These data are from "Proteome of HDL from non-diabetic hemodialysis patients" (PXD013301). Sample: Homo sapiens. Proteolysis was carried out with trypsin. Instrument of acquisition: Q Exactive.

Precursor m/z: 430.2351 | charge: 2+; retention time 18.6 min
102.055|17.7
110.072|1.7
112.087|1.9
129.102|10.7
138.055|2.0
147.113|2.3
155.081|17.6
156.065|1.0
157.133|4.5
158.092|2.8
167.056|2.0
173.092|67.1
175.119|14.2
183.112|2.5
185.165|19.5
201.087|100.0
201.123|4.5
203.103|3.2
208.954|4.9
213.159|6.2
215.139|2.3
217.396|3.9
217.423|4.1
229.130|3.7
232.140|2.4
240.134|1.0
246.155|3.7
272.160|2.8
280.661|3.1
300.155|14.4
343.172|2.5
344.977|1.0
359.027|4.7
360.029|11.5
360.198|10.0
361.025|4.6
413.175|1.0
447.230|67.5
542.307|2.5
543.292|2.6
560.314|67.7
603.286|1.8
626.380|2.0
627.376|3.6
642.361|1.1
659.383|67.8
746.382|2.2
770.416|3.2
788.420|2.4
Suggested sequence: AEVISNAR, 0.99
Modified residues: none
Chemical formula: C35H62N12O13
Precursor mass error: -0.3 ppm
Matched intensity: 84%
Bonds covered: 7 of 7
Taxon: Homo sapiens
Observed mass: 858.456 Da
Order not fixed by the main ion series: none
Peak annotations:
b2: 201.087
y6: 659.383
y5: 560.314
y4: 447.230
a2: 173.092
VI-CO internal: 185.165
Imm-E: 102.055
b3: 300.155
y1: 175.119
y3: 360.198
VI internal: 213.159
IS internal: 201.123
y2-NH3: 229.130
y2: 246.155
y7-H2O: 770.416
y5++: 280.661
y1-NH3: 158.092
a3: 272.160
y5-NH3: 543.292
y5-H2O: 542.307
y3-NH3: 343.172
IS-H2O internal: 183.112
y7: 788.420
Imm-R-NH3: 112.087
y6-NH3: 642.361